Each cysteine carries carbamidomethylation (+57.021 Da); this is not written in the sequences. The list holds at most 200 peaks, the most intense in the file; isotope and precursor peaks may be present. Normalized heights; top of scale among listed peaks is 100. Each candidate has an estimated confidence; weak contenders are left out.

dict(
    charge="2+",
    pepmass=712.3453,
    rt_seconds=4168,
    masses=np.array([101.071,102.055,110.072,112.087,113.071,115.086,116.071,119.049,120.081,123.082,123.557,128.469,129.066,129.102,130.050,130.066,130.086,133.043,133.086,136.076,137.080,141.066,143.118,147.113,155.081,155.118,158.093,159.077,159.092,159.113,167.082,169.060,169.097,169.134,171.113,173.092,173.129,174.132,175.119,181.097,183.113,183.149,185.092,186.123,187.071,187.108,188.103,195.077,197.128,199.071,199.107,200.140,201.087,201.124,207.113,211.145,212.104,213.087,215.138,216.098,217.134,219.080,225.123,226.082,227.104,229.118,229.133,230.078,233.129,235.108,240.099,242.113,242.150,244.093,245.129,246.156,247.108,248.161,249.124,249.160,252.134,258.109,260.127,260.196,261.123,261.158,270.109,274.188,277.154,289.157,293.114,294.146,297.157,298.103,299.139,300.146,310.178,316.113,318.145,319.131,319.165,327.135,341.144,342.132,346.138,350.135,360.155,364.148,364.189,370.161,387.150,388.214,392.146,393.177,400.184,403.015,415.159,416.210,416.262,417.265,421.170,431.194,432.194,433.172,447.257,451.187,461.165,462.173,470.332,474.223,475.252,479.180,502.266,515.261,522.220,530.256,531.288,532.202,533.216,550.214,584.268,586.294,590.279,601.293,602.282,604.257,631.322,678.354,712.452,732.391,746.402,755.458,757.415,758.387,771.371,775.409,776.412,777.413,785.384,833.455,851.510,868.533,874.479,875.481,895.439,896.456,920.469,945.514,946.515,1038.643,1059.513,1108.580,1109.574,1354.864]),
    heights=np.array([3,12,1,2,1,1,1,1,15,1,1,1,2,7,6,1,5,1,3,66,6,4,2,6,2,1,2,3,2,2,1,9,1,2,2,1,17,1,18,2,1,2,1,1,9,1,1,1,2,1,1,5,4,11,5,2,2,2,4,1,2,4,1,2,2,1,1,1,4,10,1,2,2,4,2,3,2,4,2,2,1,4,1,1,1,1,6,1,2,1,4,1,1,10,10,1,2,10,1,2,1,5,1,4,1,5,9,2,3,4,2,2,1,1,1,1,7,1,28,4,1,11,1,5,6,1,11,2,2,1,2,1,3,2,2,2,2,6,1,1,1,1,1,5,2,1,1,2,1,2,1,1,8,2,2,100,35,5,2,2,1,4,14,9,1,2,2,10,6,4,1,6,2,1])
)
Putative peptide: EGEYAVPFDAVAR
Chance of being right: 0.99
Mods: none; Theoretical neutral mass: 1422.6779 Da; Precursor mass error: -1.3 ppm; Matched intensity: 62%; Protein match: Docking protein 2 (DOK2, O60496); Location: 296-308
Annotation:
102.055	a1
112.087	immonium R-NH3
120.081	immonium F
136.076	immonium Y
137.080	immonium Y isotope
143.118	int(AV-CO)
158.093	y1-NH3
159.077	a2
169.060	b2-H2O
169.134	int(VP-CO)
171.113	int(AV)
175.119	y1
187.071	b2
197.128	int(VP)
207.113	int(YA-CO)
217.134	int(PF-CO)
229.133	y2-NH3
235.108	int(YA)
242.150	int(AVA)
245.129	int(PF)
246.156	y2
293.114	int(EY)
298.103	b3-H2O
316.113	b3
346.138	int(EYA-H2O)
350.135	int(GEY)
360.155	int(PFD)
364.148	int(EYA)
416.262	y4
417.265	y4 isotope
421.170	int(GEYA)
431.194	int(PFDA)
432.194	int(PFDA) isotope
461.165	b4-H2O
462.173	b4-H2O isotope
479.180	b4
522.220	a5
531.288	y5
532.202	b5-H2O
550.214	b5
601.293	int(PFDAVA)
678.354	y6
758.387	y7-NH3
775.409	y7
776.412	y7 isotope
777.413	y7 2nd isotope
874.479	y8
875.481	y8 isotope
945.514	y9
946.515	y9 isotope
1108.580	y10
1109.574	y10 isotope

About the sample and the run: Biological source: Homo sapiens. The sample: material: primary macrophages; treatment: influenza A virus infection (H3N2 Udorn); time: 6 h; extract: phosphopeptide enrichment (iron affinity); method: Q Exactive positive DDA top10 HCD, 110 min gradient. Fragmentation was done with HCD.